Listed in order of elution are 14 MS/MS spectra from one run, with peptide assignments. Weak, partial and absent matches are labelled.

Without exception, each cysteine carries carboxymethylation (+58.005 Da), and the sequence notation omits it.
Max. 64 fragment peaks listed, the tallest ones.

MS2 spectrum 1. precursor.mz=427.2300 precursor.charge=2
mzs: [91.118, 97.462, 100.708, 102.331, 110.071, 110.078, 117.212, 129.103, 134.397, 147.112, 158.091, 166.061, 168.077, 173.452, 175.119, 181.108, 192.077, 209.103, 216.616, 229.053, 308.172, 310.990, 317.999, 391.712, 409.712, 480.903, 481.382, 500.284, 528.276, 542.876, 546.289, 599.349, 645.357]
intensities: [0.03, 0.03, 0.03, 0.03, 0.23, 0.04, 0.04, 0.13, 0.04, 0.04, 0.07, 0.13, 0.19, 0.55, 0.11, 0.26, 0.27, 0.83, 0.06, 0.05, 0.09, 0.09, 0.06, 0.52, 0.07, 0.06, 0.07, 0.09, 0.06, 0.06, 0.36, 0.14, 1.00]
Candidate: AHVET(fo)LR - good
Modified residues: formylation on T5 | Theoretical neutral mass: 852.4454 Da | Bonds covered: 4 of 6
Assigned peaks: 110.071 is imm H; 158.091 is y1-NH3; 175.119 is y1; 181.108 is a2; 209.103 is b2; 308.172 is b3; 391.712 is y6^2; 528.276 is y4-H2O; 546.289 is y4; 645.357 is y5

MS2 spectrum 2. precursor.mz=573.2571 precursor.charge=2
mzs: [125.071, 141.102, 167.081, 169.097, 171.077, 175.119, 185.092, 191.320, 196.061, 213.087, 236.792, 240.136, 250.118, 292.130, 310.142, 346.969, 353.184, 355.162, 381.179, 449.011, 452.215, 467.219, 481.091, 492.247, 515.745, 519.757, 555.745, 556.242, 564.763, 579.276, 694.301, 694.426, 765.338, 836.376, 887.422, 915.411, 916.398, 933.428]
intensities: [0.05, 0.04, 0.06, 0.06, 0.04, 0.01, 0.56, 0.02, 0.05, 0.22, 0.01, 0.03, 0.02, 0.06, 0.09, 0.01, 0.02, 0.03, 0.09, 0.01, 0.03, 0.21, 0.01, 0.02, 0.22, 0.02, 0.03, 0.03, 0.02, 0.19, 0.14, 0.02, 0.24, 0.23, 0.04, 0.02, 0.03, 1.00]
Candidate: DPPAADSTTS(fo)R - tentative; else DPPAADST(fo)TSR - speculative; else DPPAADSTT(fo)SR - speculative; else DPPAADS(fo)TTSR - speculative
Assigned peaks (best match): 141.102 is internal PA-CO; 169.097 is internal PA; 175.119 is y1; 185.092 is a2; 213.087 is b2; 240.136 is internal PAA; 292.130 is b3-H2O; 310.142 is b3; 353.184 is a4; 355.162 is internal PAAD; 381.179 is b4; 452.215 is b5; 467.219 is y9^2; 492.247 is y4; 515.745 is y10^2; 579.276 is y5; 694.301 is y6; 765.338 is y7; 836.376 is y8; 915.411 is y9-H2O; 916.398 is y9-NH3; 933.428 is y9

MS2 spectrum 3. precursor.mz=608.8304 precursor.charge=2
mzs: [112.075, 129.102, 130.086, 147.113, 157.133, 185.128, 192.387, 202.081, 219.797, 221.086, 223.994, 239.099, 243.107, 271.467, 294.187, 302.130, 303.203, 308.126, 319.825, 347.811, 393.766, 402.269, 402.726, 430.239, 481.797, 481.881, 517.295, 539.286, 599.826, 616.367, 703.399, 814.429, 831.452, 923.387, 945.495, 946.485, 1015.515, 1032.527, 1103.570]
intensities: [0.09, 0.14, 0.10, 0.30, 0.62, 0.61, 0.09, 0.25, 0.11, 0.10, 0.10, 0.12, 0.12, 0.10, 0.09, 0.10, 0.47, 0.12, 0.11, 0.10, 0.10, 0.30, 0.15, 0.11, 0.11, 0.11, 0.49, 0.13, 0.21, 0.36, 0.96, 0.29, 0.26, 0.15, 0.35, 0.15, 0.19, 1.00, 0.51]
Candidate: IASNQSVDVK(fo)K - good
Modified residues: formylation on K10 | Theoretical neutral mass: 1215.6459 Da | Bonds covered: 10 of 10
Assigned peaks: 129.102 is y1-H2O; 130.086 is y1-NH3; 147.113 is y1; 157.133 is a2; 185.128 is b2; 202.081 is internal SN; 243.107 is internal NQ; 303.203 is y2; 402.269 is y3; 517.295 is y4; 599.826 is parent-H2O^2; 616.367 is y5; 703.399 is y6; 814.429 is y7-NH3; 831.452 is y7; 945.495 is y8; 1015.515 is y9-NH3; 1032.527 is y9; 1103.570 is y10

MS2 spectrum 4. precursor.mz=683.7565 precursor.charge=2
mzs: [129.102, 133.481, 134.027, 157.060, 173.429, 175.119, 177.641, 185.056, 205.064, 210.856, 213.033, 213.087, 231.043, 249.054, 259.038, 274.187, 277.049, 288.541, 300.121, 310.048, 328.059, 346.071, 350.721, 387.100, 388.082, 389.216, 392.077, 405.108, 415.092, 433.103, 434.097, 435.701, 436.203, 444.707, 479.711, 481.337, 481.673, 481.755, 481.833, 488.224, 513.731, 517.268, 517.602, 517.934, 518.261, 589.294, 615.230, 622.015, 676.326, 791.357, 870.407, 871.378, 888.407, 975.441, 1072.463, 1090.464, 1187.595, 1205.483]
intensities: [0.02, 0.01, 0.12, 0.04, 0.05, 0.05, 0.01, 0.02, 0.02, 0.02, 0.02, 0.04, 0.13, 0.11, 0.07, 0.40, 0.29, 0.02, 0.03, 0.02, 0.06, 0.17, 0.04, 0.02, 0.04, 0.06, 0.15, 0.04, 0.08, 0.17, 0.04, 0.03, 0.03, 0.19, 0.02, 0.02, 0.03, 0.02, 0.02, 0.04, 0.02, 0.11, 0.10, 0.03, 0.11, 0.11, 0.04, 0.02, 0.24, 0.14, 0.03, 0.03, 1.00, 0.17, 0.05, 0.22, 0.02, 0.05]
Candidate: CDS(fo)SPDSAEDVR - good
Modified residues: formylation on S3 | Theoretical neutral mass: 1365.4991 Da | Bonds covered: 11 of 11
Assigned peaks: 134.027 is a1; 175.119 is y1; 213.087 is internal PD; 249.054 is a2; 259.038 is b2-H2O; 274.187 is y2; 277.049 is b2; 300.121 is internal S(fo)SP; 389.216 is y3; 392.077 is b3; 435.701 is y8-H2O^2; 444.707 is y8^2; 479.711 is y9-NH3^2; 488.224 is y9^2; 518.261 is y4; 589.294 is y5; 615.230 is internal PDSAED; 676.326 is y6; 791.357 is y7; 871.378 is y8-NH3; 888.407 is y8; 975.441 is y9; 1072.463 is y10-H2O; 1090.464 is y10; 1205.483 is y11

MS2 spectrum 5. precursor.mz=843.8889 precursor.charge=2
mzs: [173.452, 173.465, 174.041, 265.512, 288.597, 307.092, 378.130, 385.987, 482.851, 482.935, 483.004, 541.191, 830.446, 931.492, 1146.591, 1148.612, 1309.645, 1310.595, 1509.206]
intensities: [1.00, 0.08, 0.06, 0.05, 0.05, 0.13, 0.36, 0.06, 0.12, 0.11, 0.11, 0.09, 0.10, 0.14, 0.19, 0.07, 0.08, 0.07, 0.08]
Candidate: (fo)-DYAYSQTSGGRPGATK - tentative
Assigned peaks: 307.092 is b2; 378.130 is b3; 541.191 is b4; 830.446 is y9; 931.492 is y10; 1146.591 is y12; 1309.645 is y13

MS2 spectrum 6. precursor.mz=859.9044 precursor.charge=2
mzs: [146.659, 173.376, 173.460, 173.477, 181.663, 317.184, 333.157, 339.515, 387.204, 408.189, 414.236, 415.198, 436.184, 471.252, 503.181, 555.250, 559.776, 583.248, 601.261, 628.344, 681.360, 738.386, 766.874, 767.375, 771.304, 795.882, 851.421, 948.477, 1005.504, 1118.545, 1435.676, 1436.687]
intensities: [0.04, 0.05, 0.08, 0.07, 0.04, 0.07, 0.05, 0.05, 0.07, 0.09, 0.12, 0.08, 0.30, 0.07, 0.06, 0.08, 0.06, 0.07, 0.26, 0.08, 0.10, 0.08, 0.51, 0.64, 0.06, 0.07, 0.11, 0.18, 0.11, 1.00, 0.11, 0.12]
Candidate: EGPP(ox)GFP(ox)GPP(ox)GPP(ox)GPP(ox)GK - fair
Assigned peaks: 317.184 is y3; 414.236 is y4; 415.198 is internal PP(ox)GF; 436.184 is b5-H2O; 471.252 is y5; 559.776 is y12^2; 583.248 is b6-H2O; 601.261 is b6; 681.360 is y7; 738.386 is y8; 766.874 is y16^2; 767.375 is y16^2+i; 851.421 is y9; 948.477 is y10; 1005.504 is y11; 1118.545 is y12; 1435.676 is y15; 1436.687 is y15+i

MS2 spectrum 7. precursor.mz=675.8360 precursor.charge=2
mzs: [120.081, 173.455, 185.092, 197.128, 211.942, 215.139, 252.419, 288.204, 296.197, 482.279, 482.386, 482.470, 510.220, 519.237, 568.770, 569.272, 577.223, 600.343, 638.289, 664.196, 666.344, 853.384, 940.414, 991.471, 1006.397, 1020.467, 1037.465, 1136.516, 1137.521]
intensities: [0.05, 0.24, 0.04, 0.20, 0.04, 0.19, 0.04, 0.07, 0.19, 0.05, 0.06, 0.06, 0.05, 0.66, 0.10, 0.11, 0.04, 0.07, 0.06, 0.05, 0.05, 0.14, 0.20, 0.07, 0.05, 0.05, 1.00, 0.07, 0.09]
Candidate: LTVPSSQNS(fo)SFR - speculative; else LTVPSSQNSS(fo)FR - speculative
Assigned peaks (best match): 120.081 is imm F; 185.092 is internal PS; 197.128 is b2-H2O; 215.139 is b2; 296.197 is b3-H2O; 519.237 is y9^2; 568.770 is y10^2; 569.272 is y10^2+i; 638.289 is y5; 853.384 is y7; 940.414 is y8; 1037.465 is y9

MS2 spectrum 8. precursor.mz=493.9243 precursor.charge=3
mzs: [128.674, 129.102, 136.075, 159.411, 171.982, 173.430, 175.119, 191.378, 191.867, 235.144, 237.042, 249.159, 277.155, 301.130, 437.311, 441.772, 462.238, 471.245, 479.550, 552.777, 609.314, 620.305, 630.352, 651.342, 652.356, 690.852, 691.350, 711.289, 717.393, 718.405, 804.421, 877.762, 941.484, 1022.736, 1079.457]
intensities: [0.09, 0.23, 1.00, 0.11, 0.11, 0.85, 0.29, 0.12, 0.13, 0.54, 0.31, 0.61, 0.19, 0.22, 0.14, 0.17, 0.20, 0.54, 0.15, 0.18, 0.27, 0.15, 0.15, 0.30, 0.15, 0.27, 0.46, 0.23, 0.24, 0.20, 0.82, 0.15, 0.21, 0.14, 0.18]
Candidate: VYIYHSSS(fo)GGLLR - fair
Assigned peaks: 136.075 is imm Y; 175.119 is y1; 235.144 is a2; 249.159 is internal YI-CO; 277.155 is internal YI; 301.130 is internal YH; 462.238 is y9-H2O^2; 471.245 is y9^2; 552.777 is y10^2; 609.314 is y11^2; 630.352 is y6; 690.852 is y12^2; 691.350 is y12^2+i; 717.393 is y7; 804.421 is y8; 941.484 is y9

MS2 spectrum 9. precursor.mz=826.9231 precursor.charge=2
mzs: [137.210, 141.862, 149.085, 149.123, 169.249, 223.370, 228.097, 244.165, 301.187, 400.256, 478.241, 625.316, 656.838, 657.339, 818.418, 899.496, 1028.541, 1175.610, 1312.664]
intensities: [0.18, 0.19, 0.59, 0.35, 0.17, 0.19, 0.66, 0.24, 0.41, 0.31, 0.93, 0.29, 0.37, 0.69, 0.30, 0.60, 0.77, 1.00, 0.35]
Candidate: (fo)-AQIHFEGSGAQVVGPK - good
Modified residues: formylation on the N-terminus | Theoretical neutral mass: 1651.8318 Da | Bonds covered: 8 of 15
Assigned peaks: 228.097 is b2; 244.165 is y2; 301.187 is y3; 400.256 is y4; 478.241 is b4; 625.316 is b5; 656.838 is y13^2; 818.418 is parent-NH3^2; 899.496 is y10; 1028.541 is y11; 1175.610 is y12; 1312.664 is y13

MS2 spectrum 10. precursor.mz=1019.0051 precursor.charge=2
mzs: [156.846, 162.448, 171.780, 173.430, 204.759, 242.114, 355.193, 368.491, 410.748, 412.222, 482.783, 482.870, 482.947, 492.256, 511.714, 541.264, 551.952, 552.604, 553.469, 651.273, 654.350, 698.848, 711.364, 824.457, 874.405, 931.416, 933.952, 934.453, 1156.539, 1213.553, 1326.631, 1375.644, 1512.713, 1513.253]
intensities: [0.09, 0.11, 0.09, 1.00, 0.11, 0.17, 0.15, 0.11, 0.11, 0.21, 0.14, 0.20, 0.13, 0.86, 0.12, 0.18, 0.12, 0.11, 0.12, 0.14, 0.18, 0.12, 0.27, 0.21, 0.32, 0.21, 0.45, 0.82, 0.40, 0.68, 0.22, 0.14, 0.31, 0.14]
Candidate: GLP(ox)GALGEIGPQGPP(ox)GDP(ox)GFR - speculative
Assigned peaks: 242.114 is internal P(ox)GA; 412.222 is b5; 492.256 is y4; 541.264 is internal P(ox)GALGE; 711.364 is b8; 824.457 is b9; 874.405 is y8; 931.416 is y9; 933.952 is y19^2; 934.453 is y19^2+i; 1156.539 is y11; 1213.553 is y12; 1326.631 is y13; 1512.713 is y15

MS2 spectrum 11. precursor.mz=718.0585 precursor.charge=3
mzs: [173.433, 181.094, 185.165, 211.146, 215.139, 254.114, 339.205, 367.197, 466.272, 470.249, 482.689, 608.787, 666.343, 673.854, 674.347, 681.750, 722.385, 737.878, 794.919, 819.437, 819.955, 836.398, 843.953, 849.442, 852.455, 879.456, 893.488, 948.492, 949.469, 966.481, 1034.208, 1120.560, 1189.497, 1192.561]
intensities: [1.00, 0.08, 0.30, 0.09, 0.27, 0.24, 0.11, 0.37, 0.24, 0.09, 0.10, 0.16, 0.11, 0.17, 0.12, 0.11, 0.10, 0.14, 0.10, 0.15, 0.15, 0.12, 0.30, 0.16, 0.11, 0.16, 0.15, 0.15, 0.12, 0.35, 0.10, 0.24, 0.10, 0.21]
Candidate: (fo)-QPLVVLQGNNIVLEHHASR - tentative
Assigned peaks: 254.114 is b2; 339.205 is a3; 367.197 is b3; 466.272 is b4; 470.249 is y4; 673.854 is y12^2; 737.878 is y13^2; 843.953 is y15^2; 849.442 is y7; 893.488 is y16^2; 948.492 is y8

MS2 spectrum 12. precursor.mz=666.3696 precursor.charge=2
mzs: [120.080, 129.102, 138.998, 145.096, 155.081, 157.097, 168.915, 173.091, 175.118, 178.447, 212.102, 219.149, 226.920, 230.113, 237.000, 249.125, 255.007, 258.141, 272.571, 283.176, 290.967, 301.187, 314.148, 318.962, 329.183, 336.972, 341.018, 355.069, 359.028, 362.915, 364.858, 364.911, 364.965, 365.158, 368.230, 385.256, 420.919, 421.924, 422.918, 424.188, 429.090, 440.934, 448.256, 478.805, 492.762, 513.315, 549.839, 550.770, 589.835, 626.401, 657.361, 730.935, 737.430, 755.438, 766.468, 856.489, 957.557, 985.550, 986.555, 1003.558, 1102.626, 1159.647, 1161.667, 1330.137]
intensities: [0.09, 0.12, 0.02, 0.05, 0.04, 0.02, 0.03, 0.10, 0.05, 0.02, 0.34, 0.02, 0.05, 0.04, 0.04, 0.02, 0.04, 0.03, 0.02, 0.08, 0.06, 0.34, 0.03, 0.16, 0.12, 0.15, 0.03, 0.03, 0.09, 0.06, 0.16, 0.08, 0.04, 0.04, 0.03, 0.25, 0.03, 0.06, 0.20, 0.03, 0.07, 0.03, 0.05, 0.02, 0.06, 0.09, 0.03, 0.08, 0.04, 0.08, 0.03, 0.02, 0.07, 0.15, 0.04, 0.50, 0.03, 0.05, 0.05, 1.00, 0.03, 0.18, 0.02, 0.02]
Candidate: ATGVFTT(fo)LQPLR - good
Modified residues: formylation on T7 | Theoretical neutral mass: 1330.7245 Da | Bonds covered: 9 of 11
Assigned peaks: 120.080 is imm F; 129.102 is internal GV-CO; 145.096 is a2; 155.081 is b2-H2O; 157.097 is internal GV; 173.091 is b2; 175.118 is y1; 212.102 is b3-H2O; 230.113 is b3; 249.125 is internal FT; 301.187 is a4; 329.183 is b4; 368.230 is y3-NH3; 385.256 is y3; 513.315 is y4; 626.401 is y5; 657.361 is parent-H2O^2; 737.430 is y6-H2O; 755.438 is y6; 856.489 is y7; 985.550 is y8-H2O; 986.555 is y8-H2O+i; 1003.558 is y8; 1102.626 is y9; 1159.647 is y10

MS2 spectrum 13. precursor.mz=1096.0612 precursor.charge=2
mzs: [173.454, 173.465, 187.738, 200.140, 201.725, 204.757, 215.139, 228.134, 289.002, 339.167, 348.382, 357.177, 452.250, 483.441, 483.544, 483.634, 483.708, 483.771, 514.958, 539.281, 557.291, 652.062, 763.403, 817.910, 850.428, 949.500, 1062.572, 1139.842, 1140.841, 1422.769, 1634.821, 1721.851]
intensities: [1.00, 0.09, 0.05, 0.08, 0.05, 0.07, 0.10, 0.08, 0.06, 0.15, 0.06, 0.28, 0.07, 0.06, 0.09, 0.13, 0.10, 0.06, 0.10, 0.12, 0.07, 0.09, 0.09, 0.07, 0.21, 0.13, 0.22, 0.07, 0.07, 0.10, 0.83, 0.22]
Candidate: EINLSPDSSSVIVSGLM(ox)VAT(fo)K - speculative; else EINLSPDSSSVIVS(fo)GLM(ox)VATK - speculative
Assigned peaks (best match): 200.140 is internal IN-CO; 215.139 is a2; 228.134 is internal IN; 339.167 is b3-H2O; 357.177 is b3; 452.250 is b4-H2O; 539.281 is b5-H2O; 557.291 is b5; 763.403 is y7; 817.910 is y16^2; 850.428 is y8; 949.500 is y9; 1062.572 is y10; 1422.769 is y14; 1634.821 is y16; 1721.851 is y17

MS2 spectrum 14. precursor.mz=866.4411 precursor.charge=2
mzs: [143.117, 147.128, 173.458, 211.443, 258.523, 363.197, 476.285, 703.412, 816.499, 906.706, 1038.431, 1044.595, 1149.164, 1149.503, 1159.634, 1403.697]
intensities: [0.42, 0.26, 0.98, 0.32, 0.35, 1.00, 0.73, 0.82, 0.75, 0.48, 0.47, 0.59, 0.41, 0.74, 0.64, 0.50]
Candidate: GLGTDEDS(fo)ILNLLTSR - tentative
Assigned peaks: 143.117 is a2; 363.197 is y3; 476.285 is y4; 703.412 is y6; 816.499 is y7; 1044.595 is y9; 1159.634 is y10; 1403.697 is y12

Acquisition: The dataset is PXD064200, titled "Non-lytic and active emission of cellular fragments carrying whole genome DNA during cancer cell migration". The sample was prepared from Mus musculus. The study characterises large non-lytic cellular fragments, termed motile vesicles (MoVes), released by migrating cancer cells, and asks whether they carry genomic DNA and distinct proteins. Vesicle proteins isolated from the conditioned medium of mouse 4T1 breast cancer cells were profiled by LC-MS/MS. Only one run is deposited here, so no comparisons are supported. The protein sample was treated with trypsin for digestion. MS used: Orbitrap Fusion.